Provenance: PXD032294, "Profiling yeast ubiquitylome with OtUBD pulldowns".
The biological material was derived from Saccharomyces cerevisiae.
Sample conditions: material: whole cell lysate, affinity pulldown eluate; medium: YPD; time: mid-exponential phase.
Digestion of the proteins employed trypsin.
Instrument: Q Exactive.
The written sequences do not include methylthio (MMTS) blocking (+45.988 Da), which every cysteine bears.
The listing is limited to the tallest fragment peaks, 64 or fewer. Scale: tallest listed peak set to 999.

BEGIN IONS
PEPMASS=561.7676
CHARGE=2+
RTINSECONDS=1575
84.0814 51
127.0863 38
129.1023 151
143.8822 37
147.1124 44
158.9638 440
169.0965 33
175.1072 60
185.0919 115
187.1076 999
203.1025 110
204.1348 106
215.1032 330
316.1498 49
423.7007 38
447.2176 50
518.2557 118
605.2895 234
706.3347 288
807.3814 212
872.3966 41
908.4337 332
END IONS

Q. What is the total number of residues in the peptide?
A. 11 residues long.

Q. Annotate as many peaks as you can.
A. 147.1124 y1+ +K, 204.1348 y2+ +G, 447.2176 y4+ +NE, 706.3347 y7+ +TSA, 807.3814 y8+ +T, 908.4337 y9+ +T, 215.1032 b2+ +DV, 316.1498 b3+ +T, 518.2557 b5+ +TT, 605.2895 b6+ +S, 129.1023 y1-H2O+, 187.1076 a2+, 175.1072 internal TT-CO, 185.0919 internal TT-H2O, 203.1025 internal TT, 84.0814 immonium K-NH3

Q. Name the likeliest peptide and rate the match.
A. DVTTTSANEGK, probability 99%

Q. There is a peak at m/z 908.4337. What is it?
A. Ion: y9+. m/z: 908.4337. Corresponds to the last 9 residues (TTTSANEGK), charge 1+.

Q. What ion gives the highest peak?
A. The peak at m/z 187.1076 belongs to a2+, i.e. the first 2 residues (DV), charge 1+, minus CO.

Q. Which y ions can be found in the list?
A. y1, y2, y4, y7, y8 and y9.